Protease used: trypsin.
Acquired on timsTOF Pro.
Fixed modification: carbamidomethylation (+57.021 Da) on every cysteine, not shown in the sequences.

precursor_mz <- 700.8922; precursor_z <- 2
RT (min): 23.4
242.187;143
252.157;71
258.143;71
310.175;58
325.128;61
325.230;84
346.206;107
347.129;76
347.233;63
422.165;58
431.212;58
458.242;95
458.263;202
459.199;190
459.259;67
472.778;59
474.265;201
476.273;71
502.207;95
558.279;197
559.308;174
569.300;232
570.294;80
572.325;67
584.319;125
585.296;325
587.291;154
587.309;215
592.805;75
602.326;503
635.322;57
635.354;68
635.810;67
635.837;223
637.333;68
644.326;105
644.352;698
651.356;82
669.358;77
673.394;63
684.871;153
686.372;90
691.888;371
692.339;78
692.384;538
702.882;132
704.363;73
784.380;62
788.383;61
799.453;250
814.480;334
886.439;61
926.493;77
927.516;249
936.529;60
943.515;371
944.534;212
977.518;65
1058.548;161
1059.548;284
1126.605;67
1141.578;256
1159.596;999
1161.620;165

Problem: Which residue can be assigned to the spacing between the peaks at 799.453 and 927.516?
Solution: The separation is 128.063, consistent with glutamine (Q) at residue mass 128.059.

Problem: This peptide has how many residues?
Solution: The peptide is 12 residues long.

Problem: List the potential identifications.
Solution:
  IKTDEIVQQAQK: confident

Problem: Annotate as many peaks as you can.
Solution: y3 +AQK (346.206); y4 +Q (474.265); y5 +Q (602.326); y7 +IV (814.480); y8 +E (943.515); y9 +D (1058.548); y10 +T (1159.596); y11^2+ +K (644.352); b2 +IK (242.187); b4 +TD (458.263); b5 +E (587.309); b7 +IV (799.453); b8 +Q (927.516); b10 +QA (1126.605); y2-NH3 (258.143); y5-NH3 (585.296); y8-NH3 (926.493); y10-H2O (1141.578); y11-H2O^2+ (635.354); y11-NH3^2+ (635.837); b3-H2O (325.230); b5-H2O (569.300); a5 (559.308); prec-H2O^2+ (691.888); prec-NH3^2+ (692.384)